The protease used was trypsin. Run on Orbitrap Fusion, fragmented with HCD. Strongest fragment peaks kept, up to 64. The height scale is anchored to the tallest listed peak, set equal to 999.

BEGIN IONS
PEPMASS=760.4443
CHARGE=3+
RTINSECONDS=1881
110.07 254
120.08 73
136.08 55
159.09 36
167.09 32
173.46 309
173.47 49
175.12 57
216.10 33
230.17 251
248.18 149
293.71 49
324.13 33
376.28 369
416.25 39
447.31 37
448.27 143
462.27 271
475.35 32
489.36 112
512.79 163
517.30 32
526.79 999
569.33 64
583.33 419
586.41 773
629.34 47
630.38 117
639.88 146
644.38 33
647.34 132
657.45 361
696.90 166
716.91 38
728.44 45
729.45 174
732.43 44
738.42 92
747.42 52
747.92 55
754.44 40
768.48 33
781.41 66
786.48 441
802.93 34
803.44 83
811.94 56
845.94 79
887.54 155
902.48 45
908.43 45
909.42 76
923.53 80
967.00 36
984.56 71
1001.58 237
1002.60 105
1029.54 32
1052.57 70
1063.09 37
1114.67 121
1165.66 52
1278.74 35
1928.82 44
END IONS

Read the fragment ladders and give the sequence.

With a charge of 3+, the precursor at m/z 760.4443 amounts to 2278.311 Da as a neutral molecule.

y series, read from the C-terminus, beginning at water plus a proton (19.018):
y1 376.28: +357.26 = K(+229.16)
y2 489.36: +113.08 = L/I
y3 586.41: +97.05 = P
y4 657.45: +71.04 = A
y6 887.54: +230.09 = possibly E + T, or M + V
y7 1001.58: +114.04 = N
y8 1114.67: +113.09 = L/I
The gap from the last y ion to the whole peptide (MH+) is 1164.65, which corresponds to an unread stretch

b series, N-terminal end first, starting from the mass of a proton (1.007):
b1 416.25: +415.24 = W with the terminal +229.16
b2 517.30: +101.05 = T
b3 630.38: +113.08 = L/I
b4 729.45: +99.07 = V
b5 786.48: +57.03 = G
b6 923.53: +137.05 = H
b7 1052.57: +129.04 = E
b8 1165.66: +113.09 = L/I
b9 1278.74: +113.08 = L/I

These singly charged ions give only part of the sequence: [+229.1629]-WTLVGHELLN[230.09 Da]APLK[+229.1629]. L = Leu or Ile.

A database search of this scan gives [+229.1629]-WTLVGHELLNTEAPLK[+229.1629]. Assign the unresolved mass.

The gap of 230.09 is TE, calculated 230.090.
Calculated mass 2278.309 Da; observed 2278.311 Da.

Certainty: near certain, 99%
What each peak is:
imm. H	110.07
imm. W	159.09
internal-NT	216.10
tag ion	230.17
y_3^2+	293.71
internal-GHE	324.13
y_1	376.28
b_1	416.25
b_6^2+	462.27
y_2	489.36
b_2	517.30
b_7^2+	526.79
b_8^2+	583.33
y_3	586.41
b_3	630.38
b_9^2+	639.88
y_4	657.45
b_10^2+	696.90
b_4	729.45
b_11-18^2+	738.42
b_11^2+	747.42
b_11^2+ M+1	747.92
p-18^3+	754.44
y_5-18	768.48
b_5	786.48
b_12-18^2+	802.93
b_12^2+	811.94
y_6	887.54
b_6	923.53
y_7-17	984.56
y_7	1001.58
b_7	1052.57
y_8	1114.67
b_8	1165.66
b_9	1278.74